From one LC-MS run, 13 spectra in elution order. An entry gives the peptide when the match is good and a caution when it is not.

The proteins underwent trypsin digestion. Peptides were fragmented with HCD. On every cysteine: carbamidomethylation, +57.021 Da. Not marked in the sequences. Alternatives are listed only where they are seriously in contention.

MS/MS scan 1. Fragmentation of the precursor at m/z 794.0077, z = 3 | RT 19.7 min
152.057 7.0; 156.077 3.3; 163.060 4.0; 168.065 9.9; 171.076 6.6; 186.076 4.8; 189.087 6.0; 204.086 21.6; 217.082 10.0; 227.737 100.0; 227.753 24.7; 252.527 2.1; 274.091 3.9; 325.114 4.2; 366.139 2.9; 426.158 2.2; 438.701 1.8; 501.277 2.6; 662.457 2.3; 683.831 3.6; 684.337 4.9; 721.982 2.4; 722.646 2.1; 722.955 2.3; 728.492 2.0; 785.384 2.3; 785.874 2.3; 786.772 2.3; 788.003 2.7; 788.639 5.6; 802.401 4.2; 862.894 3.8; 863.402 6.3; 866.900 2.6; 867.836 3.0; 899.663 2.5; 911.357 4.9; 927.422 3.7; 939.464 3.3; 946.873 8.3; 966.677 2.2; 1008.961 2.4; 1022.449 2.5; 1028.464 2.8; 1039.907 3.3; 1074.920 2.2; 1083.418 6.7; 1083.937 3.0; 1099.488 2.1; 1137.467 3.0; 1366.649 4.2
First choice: SEM[Oxidation]YENSEQQQAHAETPTQR
Confidence: 0.90
Share of listed intensity explained: 15%
Peak labels:
b2	217.08
y15++ M+1	863.40
a2	189.09
y7	802.40
y15++	862.89
y16++	927.42
y8	939.46
prec-H2O+++	788.00
y4	501.28
y18+++	721.98
y17++	1008.96
y7-NH3	785.38

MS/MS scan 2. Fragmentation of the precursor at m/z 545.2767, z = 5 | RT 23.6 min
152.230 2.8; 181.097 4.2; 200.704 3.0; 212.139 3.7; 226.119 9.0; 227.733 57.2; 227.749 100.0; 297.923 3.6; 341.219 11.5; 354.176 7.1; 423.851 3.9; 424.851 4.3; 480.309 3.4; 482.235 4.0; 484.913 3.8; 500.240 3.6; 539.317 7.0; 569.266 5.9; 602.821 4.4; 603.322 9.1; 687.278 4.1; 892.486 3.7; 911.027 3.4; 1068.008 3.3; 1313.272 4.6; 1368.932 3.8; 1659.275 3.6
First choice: GSGVAQSPQQQPPQQPSQPQQPTPPK
Confidence: 0.60
Peak labels:
y3	341.22
b5-H2O	354.18
y5	539.32
b7-H2O	569.27
y11++	602.82
b6-H2O	482.24
y8	892.49
b6	500.24

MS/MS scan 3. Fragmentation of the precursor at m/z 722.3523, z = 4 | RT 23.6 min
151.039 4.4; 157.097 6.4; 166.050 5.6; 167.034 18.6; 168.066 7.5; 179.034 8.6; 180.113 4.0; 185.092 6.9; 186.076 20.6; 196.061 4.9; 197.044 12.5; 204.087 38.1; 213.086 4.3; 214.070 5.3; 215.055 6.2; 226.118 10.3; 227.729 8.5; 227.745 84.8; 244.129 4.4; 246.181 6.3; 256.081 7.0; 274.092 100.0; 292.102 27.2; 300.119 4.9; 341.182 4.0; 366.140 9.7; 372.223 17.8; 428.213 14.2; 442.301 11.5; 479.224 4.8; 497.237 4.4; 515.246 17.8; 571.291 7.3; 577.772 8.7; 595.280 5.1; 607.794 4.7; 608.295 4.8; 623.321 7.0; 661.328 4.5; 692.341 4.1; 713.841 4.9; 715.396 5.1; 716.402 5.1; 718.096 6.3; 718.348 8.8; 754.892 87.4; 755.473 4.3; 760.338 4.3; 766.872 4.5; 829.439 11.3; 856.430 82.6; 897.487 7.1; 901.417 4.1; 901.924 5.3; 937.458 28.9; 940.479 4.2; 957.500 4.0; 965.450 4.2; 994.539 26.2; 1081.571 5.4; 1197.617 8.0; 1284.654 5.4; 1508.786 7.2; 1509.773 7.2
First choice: EQDAKPPHSELPASDQAQQNGSEPVVK
Confidence: 0.90
Share of listed intensity explained: 10%
Peak labels:
y4	442.30
y8	829.44
prec-NH3++++ M+1	718.35
prec-NH3++++	718.10
y2	246.18
y12	1284.65
b17++ M+1	901.92
y7	715.40
b11-H2O++ M+1	608.30
b11-H2O++	607.79
b18++	965.45
y9-NH3	940.48
b17++	901.42
y9	957.50

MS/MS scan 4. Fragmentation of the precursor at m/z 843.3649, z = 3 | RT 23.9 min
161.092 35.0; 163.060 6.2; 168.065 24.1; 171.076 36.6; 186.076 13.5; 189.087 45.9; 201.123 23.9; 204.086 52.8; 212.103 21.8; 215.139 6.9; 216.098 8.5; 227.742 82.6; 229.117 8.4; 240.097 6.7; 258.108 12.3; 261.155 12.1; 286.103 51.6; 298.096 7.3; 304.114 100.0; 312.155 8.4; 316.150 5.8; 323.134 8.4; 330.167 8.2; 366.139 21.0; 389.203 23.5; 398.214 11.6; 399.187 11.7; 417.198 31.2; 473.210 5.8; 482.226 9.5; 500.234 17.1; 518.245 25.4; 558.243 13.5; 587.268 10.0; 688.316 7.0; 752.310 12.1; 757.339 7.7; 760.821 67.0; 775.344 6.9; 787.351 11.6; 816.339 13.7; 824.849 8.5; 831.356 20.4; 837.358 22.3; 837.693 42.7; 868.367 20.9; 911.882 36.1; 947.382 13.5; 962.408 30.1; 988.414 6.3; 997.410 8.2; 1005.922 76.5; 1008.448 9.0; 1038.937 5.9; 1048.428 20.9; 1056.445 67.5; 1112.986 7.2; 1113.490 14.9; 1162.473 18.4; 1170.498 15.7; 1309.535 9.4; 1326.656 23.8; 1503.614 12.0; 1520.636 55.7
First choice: TSDLTSTSSQPNFNTCTQCHNK
Confidence: 0.99
Share of listed intensity explained: 79%
Peak labels:
b3	304.11
y17++	1005.92
y18++	1056.45
y12++	760.82
y12	1520.64
b3-H2O	286.10
b2	189.09
prec-NH3+++	837.69
b2-H2O	171.08
y15++	911.88
a2	161.09
b4	417.20
y16++	962.41
b5	518.25
int(DL-CO)	201.12
a4	389.20
prec-H2O+++	837.36
int(PN)	212.10
y8	1048.43
y14++	868.37
y9	1162.47
b5-H2O	500.23
y20++	1170.50
y19++ M+1	1113.49
y13-NH3++	816.34
y7	947.38
y4	558.24
y2	261.16
y12-NH3++	752.31
y12-NH3	1503.61
b4-H2O	399.19
y3	398.21
y6	787.35
b6-H2O	587.27
y10	1309.54
b10	1008.45
int(SQ)	216.10
y13++	824.85
int(DL)	229.12
int(DLT-H2O)	312.16
y17-NH3++	997.41
int(DLT)	330.17
int(CH)	298.10
y19++	1112.99
b7-H2O	688.32
b8-H2O	775.34
int(LT)	215.14
int(SDL)	316.15
int(PNFN)	473.21

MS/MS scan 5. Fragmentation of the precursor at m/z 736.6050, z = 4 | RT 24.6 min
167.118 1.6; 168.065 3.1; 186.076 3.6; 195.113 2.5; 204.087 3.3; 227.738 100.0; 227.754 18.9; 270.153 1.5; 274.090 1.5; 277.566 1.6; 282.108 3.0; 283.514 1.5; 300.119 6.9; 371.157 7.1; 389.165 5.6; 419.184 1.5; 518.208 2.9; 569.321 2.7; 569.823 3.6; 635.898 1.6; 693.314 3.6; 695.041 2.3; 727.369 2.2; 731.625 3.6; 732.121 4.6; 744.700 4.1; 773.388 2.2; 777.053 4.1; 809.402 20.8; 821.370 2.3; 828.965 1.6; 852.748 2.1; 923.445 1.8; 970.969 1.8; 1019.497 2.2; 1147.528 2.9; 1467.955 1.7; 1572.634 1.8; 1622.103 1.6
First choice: [Acetyl]-SSTAEPPPPPPPESAPSKPSAAGAGGSSSGNK
Confidence: 0.90
Share of listed intensity explained: 27%
Peak labels:
y19++	809.40
b4-H2O	371.16
b3-H2O	300.12
b4	389.17
y25+++	744.70
y26+++	777.05
y8	693.31
y14	1147.53
b5	518.21
y10	821.37
y23++	1019.50
y22++	970.97

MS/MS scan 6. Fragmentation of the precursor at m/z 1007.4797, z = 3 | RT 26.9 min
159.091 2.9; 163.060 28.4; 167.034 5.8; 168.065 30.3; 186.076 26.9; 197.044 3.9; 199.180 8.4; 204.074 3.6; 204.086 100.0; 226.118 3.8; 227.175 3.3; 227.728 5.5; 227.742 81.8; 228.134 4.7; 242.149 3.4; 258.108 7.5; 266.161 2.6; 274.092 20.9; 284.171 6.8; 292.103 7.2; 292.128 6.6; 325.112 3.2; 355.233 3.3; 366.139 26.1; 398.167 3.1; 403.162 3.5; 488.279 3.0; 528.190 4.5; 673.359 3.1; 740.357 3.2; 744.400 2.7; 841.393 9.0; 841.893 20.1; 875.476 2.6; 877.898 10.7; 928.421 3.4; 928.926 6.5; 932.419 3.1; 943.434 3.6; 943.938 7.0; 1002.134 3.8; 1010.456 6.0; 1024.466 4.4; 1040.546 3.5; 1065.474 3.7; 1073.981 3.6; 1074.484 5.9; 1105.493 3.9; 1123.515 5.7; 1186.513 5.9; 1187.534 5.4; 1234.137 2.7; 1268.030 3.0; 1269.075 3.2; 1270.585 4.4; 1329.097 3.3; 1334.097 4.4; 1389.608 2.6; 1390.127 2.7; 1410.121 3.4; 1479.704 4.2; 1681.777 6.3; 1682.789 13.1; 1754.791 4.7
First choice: ILQEYQVQYTPQGDSDDGKENQTVHK
Confidence: 0.90
Share of listed intensity explained: 14%
Peak labels:
y16++	877.90
a2	199.18
y2	284.17
y17++ M+1	928.93
b19-H2O++	1074.48
y20++	1123.52
y21++	1187.53
y16	1754.79
y19-NH3++	1065.47
y19++	1073.98
y9	1040.55
y17++	928.42
b2	227.18
b3	355.23
b22++	1269.08
y2-H2O	266.16

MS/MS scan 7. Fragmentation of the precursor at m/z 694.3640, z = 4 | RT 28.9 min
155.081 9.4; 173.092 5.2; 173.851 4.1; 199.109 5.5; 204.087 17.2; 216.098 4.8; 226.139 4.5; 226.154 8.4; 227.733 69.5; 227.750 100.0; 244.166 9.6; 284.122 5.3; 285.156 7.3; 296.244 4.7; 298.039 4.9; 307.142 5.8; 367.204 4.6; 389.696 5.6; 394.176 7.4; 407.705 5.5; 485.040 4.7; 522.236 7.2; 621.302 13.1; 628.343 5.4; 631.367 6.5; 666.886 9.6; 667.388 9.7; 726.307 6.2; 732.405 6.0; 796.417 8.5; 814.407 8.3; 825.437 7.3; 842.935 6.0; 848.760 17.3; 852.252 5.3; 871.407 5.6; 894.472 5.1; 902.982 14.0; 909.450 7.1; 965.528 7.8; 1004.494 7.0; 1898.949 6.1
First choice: ATESPGSALGVQDTQAAPKPGLSQPAAPK
Confidence: 0.90
Share of listed intensity explained: 23%
Peak labels:
y18++	902.98
y14++ M+1	667.39
y2	244.17
y14++	666.89
b2-H2O	155.08
y2-H2O	226.15
b9	814.41
y10	965.53
y13++	631.37
b10	871.41
b3-H2O	284.12
b2	173.09
y18-NH3++	894.47

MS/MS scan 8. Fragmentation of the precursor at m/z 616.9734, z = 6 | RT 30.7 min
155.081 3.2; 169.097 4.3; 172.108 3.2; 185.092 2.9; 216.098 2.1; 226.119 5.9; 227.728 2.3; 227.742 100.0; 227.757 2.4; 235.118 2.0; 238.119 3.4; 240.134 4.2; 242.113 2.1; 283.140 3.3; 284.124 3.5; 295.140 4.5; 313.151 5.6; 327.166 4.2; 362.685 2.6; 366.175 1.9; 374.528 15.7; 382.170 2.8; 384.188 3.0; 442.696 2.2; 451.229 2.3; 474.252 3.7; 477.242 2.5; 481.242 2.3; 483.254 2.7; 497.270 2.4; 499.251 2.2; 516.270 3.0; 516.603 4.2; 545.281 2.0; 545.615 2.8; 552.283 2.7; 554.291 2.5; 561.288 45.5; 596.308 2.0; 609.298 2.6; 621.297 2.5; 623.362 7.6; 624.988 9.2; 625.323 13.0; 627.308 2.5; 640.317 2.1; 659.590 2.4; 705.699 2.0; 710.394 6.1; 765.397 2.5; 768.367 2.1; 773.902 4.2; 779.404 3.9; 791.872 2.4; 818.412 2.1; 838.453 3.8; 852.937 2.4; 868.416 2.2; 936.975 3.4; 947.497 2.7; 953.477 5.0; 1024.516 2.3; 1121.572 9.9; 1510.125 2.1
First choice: GSPGSIQGTTCPGTQLGPQPAASPSQLPADQSPHTLR
Confidence: 0.90
Share of listed intensity explained: 53%
Peak labels:
y10++	561.29
y10+++	374.53
y18+++ M+1	625.32
y10	1121.57
y18+++	624.99
y5	623.36
y6	710.39
int(PSQ)	313.15
y8	953.48
int(PSQ-H2O)	295.14
y14++	773.90
int(PAA)	240.13
int(PAAS)	327.17
y14+++ M+1	516.60
y7	838.45
int(PAD)	284.12
y18++	936.98
int(GPQ)	283.14
int(PGTQ)	384.19
y14+++	516.27
y15+++ M+1	545.62
y10-H2O++	552.28
int(PGSIQ)	483.25
b7-H2O	609.30
y8++	477.24
b7	627.31
int(PGTQLG)	554.29
y16++	852.94
int(PGTQL)	497.27
y9	1024.52
b6-H2O	481.24
b10-H2O	868.42
b6	499.25
b3	242.11
y15+++	545.28

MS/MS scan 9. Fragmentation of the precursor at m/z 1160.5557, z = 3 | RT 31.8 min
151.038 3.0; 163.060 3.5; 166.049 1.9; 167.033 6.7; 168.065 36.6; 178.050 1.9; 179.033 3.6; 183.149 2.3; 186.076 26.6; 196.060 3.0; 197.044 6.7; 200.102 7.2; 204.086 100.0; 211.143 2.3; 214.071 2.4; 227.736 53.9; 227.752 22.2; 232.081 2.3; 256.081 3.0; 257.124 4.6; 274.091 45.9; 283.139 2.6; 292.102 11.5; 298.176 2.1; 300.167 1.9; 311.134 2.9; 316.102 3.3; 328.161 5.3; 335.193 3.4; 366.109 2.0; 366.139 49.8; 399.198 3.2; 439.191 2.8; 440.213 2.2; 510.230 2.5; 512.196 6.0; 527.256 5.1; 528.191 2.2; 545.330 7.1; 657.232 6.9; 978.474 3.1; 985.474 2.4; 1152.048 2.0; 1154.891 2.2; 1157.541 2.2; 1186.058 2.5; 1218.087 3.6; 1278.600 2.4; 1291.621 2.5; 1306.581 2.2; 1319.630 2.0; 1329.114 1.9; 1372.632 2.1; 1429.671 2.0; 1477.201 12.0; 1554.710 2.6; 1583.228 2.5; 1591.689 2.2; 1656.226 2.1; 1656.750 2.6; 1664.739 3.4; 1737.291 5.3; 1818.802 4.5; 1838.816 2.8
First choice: AQGAAQPLSTGQGPCTPALEASHCSTGLGEPISTK
Confidence: 0.60
Peak labels:
y29++	1477.20
b2	200.10
y5	545.33
b4	328.16
b6	527.26
b3	257.12
y3	335.19
b5	399.20
b4-NH3	311.13
y16-NH3	1656.75
b6-NH3	510.23
a4	300.17

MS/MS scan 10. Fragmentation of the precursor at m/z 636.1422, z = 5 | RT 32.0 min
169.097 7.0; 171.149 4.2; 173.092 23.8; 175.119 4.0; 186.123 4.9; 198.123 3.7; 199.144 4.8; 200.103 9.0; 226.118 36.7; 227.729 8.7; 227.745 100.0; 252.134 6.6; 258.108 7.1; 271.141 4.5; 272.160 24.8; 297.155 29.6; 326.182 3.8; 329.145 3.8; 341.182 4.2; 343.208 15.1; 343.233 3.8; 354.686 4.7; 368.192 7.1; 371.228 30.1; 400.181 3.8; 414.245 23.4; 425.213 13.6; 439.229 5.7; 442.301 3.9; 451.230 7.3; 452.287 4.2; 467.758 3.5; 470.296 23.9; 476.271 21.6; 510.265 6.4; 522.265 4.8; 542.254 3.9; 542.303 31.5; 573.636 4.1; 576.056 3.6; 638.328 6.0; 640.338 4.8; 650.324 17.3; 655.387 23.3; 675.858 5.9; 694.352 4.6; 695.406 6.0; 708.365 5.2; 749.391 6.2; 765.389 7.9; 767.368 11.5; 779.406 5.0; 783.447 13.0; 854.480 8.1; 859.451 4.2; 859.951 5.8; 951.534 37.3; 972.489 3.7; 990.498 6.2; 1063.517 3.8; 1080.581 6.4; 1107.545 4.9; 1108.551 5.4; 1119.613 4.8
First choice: TAVVVPQPQAQPATAPQAAAAQEPAQIQAPAR
Confidence: 0.99
Share of listed intensity explained: 72%
Peak labels:
y9	951.53
int(PQ)	226.12
y5	542.30
b4	371.23
int(PQA)	297.16
b3	272.16
b5	470.30
b2	173.09
y4	414.25
y6	655.39
y9++	476.27
int(PQPQAQ)	650.32
y3	343.21
int(QPQA)	425.21
y7	783.45
int(QA)	200.10
y8	854.48
int(PQPQ)	451.23
int(AQPA)	368.19
int(QE)	258.11
int(PA)	169.10
y10	1080.58
int(PQAAAA)	510.27
b7	695.41
y13++	675.86
y17++ M+1	859.95
int(PQAAA)	439.23
y12++	640.34
int(PQPQA)	522.27
b11	1119.61
int(VV)	199.14
int(QAA)	271.14
int(VV-CO)	171.15
b5-H2O	452.29
y17++	859.45
int(PATA)	341.18
y1	175.12
a5	442.30
y3-NH3	326.18
a4	343.23
int(AAQE)	400.18
int(AQE)	329.15
int(PQ-CO)	198.12
y20-NH3++	972.49
y9-NH3++	467.76

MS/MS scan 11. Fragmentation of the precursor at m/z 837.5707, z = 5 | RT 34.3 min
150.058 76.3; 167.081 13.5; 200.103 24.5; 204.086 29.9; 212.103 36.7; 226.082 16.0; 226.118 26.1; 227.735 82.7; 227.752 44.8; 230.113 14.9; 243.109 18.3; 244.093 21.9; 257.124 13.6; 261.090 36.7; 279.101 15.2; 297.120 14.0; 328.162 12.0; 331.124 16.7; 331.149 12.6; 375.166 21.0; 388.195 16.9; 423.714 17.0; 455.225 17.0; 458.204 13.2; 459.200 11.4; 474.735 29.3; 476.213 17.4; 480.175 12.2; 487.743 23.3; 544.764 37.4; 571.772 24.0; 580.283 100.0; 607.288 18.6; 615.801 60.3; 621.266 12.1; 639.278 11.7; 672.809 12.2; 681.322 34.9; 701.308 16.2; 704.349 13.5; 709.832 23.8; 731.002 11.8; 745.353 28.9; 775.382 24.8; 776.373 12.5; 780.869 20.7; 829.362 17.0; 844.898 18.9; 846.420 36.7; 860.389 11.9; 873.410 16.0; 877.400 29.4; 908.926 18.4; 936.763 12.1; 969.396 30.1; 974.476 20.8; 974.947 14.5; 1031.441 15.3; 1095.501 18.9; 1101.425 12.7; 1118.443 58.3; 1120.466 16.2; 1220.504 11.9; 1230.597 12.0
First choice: NPHVQQAAQNAAMGAAQGAMNQPQTQYSATPNYTYSNEM
Confidence: 0.99
Share of listed intensity explained: 71%
Peak labels:
b11++	580.28
y1	150.06
b12++	615.80
y9	1118.44
b10++	544.76
b2	212.10
y2-H2O	261.09
b8	846.42
b13++	681.32
b15++	745.35
int(QP)	226.12
b7	775.38
int(QA)	200.10
b11-NH3++	571.77
b14++	709.83
b9++	487.74
int(NE)	244.09
int(PNY)	375.17
b9	974.48
b16++	780.87
b22++	1095.50
b17++	844.90
b12-NH3++	607.29
b19++	908.93
int(QN)	243.11
int(TPNY)	476.21
int(QPQT)	455.23
b8++	423.71
b7++	388.20
int(SNE)	331.12
b18++	873.41
int(NE-H2O)	226.08
y2	279.10
int(QT)	230.11
int(QQ)	257.12
b6	704.35
y9-NH3	1101.43
b3-H2O	331.15
y4	480.18
b13-NH3++	672.81
int(QQA)	328.16
b12	1230.60
int(PNYTY)	639.28

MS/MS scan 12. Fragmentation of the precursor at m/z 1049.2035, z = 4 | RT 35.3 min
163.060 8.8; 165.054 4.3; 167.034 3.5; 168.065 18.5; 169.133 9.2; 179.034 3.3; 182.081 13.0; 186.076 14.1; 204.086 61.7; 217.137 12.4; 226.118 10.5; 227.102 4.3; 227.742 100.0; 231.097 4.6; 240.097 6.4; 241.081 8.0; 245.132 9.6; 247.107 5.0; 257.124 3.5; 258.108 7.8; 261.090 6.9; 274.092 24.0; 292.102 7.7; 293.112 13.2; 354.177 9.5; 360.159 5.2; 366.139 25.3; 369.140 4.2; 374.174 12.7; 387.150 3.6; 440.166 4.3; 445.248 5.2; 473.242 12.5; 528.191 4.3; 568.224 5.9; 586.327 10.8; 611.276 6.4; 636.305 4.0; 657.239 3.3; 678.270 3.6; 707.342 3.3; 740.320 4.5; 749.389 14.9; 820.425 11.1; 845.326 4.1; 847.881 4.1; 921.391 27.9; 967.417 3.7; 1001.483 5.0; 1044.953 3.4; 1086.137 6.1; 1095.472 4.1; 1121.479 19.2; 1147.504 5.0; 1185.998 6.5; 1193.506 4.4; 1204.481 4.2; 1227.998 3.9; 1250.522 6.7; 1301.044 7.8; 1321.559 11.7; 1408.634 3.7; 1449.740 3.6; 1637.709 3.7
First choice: LMEVLYASDEQEGQTEEPEVEEQTHDQQPQQQEEY
Confidence: 0.90
Share of listed intensity explained: 36%
Peak labels:
y7	921.39
y18++	1121.48
b6	749.39
y2-H2O	293.11
y1	182.08
b3	374.17
b4	473.24
a2	217.14
b7	820.43
b5	586.33
b2	245.13
int(QQP)	354.18
y21++	1301.04
y20++	1250.52
y19++	1186.00
int(PQQQE)	611.28
y4	568.22
int(MEV)	360.16
a4	445.25
int(PQQQEE)	740.32
y3	440.17
int(EQE-H2O)	369.14
b12	1408.63
y5-H2O	678.27
int(EQE)	387.15
prec-NH3++++	1044.95

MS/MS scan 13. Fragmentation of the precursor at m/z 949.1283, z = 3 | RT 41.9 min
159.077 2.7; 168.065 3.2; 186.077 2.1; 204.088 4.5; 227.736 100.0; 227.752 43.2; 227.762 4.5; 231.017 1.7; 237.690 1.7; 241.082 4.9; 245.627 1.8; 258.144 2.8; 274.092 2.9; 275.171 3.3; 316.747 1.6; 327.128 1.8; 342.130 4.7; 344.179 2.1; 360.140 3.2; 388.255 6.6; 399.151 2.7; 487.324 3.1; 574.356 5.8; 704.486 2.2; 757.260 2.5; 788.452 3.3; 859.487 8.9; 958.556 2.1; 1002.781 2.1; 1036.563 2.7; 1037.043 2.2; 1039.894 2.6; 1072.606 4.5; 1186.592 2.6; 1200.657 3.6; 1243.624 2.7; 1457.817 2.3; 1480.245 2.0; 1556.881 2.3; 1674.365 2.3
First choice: [Acetyl]-SETGGGEDGSAGLEVSAVQNVADVSVLQK
Confidence: 0.90
Share of listed intensity explained: 26%
Peak labels:
y8	859.49
y3	388.26
y5	574.36
b2-H2O	241.08
b3-H2O	342.13
y10	1072.61
y11	1200.66
y2	275.17
y7	788.45
b3	360.14
y4	487.32
y2-NH3	258.14
y26++	1243.62
b4-H2O	399.15
y24++	1186.59
b8-H2O	757.26
y9	958.56